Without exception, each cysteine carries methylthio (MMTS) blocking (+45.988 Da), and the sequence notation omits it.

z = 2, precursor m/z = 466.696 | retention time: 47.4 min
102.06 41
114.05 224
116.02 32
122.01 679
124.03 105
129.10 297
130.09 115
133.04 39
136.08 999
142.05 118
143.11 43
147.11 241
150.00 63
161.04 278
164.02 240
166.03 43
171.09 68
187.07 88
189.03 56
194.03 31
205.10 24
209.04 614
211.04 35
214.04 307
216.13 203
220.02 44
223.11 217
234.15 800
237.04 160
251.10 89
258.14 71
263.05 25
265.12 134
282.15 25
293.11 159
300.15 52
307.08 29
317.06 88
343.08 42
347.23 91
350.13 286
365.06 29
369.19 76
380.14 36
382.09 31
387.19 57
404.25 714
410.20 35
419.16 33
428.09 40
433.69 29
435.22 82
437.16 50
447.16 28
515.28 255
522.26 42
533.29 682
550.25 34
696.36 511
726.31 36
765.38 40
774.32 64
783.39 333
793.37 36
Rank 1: CSYEGLSK
Reliability: almost certain, 99%
PTMs: only the fixed ones | Molecular formula: C38H61N9O14S2 | Calculated monoisotopic mass: 931.3779 Da | Matched intensity: 71% | Protein match: Albumin (ALB, P19121) | Residues: 61-68 | Measured neutral mass: 931.377 Da
Peak identities: [(136.08, "immonium Y"), (234.15, "y2"), (404.25, "y4"), (533.29, "y5"), (122.01, "a1"), (209.04, "a2"), (696.36, "y6"), (783.39, "y7"), (129.10, "y1-H2O"), (350.13, "YEG internal"), (515.28, "y5-H2O"), (223.11, "SY-CO internal"), (237.04, "b2"), (293.11, "YE internal"), (265.12, "YE-CO internal"), (130.09, "y1-NH3"), (347.23, "y3"), (251.10, "SY internal"), (187.07, "EG internal"), (258.14, "y5-H2O++"), (300.15, "EGL internal"), (437.16, "SYEG internal"), (102.06, "immonium E"), (765.38, "y7-H2O"), (382.09, "b3-H2O"), (282.15, "EGL-H2O internal")]

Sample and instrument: The sample was obtained from Gallus gallus. Experimental condition: strain: specific-pathogen-free White Leghorn; material: spleen; time: 4 days post-infection. Protein cleavage by trypsin. Recorded on Q Exactive.